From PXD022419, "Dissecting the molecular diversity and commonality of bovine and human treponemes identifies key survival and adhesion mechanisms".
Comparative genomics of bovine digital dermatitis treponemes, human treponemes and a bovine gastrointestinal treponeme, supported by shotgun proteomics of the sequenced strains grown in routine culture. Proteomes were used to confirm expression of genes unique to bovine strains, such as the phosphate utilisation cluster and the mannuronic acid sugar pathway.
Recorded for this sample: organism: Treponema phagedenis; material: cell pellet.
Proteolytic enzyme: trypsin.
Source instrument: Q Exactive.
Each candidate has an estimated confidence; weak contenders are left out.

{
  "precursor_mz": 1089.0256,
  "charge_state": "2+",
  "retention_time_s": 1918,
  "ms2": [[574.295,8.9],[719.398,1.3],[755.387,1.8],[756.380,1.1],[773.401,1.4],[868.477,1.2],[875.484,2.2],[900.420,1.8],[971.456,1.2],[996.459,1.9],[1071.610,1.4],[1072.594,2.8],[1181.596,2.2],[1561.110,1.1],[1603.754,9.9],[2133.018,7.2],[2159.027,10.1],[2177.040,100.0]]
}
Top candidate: MTTAGYGGTRPIAPNDTSPNR
Probability correct: 60%
Neutral mass: 2176.037 Da
Interpreted peaks: 2177.040 [prec]; 1603.754 [b16]; 574.295 [y5]; 1181.596 [y11]; 996.459 [b10]; 900.420 [y8]; 971.456 [y9]